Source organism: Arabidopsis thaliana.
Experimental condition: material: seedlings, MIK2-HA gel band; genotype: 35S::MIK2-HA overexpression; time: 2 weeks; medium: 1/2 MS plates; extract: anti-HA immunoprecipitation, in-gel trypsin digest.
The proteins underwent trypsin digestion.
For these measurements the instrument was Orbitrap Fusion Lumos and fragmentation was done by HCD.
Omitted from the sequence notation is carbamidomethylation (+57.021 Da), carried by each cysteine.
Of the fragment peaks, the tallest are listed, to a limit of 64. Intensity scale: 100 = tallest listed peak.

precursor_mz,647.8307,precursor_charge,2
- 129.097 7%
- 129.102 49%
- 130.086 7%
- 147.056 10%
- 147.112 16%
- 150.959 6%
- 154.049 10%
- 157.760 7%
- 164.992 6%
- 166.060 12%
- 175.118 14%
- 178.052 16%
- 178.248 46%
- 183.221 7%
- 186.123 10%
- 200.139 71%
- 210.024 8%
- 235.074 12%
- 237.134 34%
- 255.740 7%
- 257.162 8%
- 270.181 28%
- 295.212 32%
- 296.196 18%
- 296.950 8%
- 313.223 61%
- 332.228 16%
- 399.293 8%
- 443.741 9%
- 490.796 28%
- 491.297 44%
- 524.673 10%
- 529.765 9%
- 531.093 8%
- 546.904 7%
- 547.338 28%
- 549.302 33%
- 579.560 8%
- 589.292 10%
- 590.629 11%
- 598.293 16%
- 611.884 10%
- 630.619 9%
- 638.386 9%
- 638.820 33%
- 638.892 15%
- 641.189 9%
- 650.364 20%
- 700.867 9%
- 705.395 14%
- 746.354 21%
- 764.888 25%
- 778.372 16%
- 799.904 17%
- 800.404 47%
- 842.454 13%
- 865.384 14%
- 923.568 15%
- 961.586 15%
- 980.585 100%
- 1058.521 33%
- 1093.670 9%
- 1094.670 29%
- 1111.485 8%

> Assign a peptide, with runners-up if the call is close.
VHSEHGVPASFK (very strong)

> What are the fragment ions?
  129.102 y1-H2O
  237.134 b2
  549.302 y5
  1058.521 y10
  638.820 p-H2O²⁺
  746.354 b7
  598.293 y11²⁺
  147.112 y1
  705.395 y7
  842.454 y8
  589.292 y11-H2O²⁺
  529.765 y10²⁺
  130.086 y1-NH3

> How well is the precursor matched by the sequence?
The m/z should be 647.8306 in theory, so the error is +0.2 ppm.